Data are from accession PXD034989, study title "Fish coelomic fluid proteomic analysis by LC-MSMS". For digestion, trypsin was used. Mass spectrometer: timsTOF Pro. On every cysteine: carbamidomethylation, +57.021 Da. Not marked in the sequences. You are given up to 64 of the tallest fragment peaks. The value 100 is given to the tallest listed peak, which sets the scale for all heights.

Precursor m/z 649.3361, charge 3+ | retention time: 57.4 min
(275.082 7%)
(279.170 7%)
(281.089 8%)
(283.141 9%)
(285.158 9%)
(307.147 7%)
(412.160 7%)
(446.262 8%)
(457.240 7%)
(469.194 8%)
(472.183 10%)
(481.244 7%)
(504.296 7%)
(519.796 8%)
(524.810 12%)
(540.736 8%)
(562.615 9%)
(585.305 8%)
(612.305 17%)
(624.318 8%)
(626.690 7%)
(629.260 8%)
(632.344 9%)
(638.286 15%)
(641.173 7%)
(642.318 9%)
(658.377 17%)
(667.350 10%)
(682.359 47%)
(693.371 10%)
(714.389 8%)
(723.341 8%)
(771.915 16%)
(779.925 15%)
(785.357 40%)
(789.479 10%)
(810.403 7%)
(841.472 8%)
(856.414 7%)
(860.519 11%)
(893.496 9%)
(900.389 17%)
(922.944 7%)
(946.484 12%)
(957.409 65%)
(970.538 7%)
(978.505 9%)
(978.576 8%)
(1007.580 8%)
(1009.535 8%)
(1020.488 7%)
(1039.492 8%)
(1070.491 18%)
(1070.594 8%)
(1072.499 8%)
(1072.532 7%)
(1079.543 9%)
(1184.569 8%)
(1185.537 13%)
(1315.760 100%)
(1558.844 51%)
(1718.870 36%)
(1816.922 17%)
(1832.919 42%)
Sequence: LNCNEPGLRPLPGAFYK
Estimated confidence: confident, 99%
Elemental formula: C88H136N24O24S | Error: -0.8 ppm | Source protein: Complement component 6, duplicate 2 (LOC116034818, A0A8D0DE00) | Stretches of unproven order: N4-E5, P6-L11, G13-K17
Fragment ions: 585.305 -> y5 | 682.359 -> y6 | 1315.760 -> y12 | 658.377 -> y12 2+ | 1558.844 -> y14 | 779.925 -> y14 2+ | 1718.870 -> y15 | 1832.919 -> y16 | 714.389 -> y13-NH3 2+ | 624.318 -> b11-NH3 2+ | 810.403 -> b15-NH3 2+